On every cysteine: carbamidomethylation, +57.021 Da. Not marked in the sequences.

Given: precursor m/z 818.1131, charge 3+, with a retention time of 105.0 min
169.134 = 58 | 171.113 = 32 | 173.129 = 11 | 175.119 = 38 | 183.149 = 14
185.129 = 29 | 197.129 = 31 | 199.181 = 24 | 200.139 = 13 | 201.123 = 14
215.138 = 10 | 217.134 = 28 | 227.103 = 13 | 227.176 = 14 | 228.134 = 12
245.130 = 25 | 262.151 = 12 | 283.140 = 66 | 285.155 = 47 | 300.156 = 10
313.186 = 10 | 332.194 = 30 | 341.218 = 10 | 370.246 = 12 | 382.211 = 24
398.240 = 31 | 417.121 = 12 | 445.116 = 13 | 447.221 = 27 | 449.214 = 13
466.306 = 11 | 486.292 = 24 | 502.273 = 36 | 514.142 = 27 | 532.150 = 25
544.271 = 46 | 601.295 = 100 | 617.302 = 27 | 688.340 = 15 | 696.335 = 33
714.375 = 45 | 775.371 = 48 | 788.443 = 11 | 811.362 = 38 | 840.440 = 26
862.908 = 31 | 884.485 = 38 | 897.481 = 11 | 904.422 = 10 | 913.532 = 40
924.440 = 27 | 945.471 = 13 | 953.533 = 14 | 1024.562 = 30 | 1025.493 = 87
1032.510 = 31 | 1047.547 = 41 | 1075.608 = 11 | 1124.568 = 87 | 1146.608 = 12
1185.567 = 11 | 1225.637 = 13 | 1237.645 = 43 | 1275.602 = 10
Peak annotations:
- y(4), 332.194
- y(5) +N[Deamidated], 447.221
- y(6) +P, 544.271
- y(7) +G, 601.295
- y(8) +L, 714.375
- y(10) +GL, 884.485
- y(11) +Y, 1047.547
- y(12) +V, 1146.608
- b(2) +AL, 185.129
- b(3) +Q, 313.186
- b(8), 840.440
- b(9) +I, 953.533
- b(10) +A, 1024.562
- int(PGQ), 283.140
- int(GQV), 285.155
- int(GLLG), 341.218
- int(PGQV), 382.211
First choice: ALQGLDLEIAPGQVYGLLGPN[Deamidated]GAGK (90%)
Theoretical neutral mass: 2451.3009 Da
Share of listed intensity explained: 34%
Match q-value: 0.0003
Protein match: PilH (pilH, O30385)
Taxon: Myxococcus xanthus
Measured neutral mass: 2451.317 Da

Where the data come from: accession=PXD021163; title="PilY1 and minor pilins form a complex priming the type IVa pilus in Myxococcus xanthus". Biological source: Myxococcus xanthus DK 1622. Recorded for this sample: strain: DK1622 derivative. Protein cleavage by trypsin. Acquisition instrument: Q Exactive.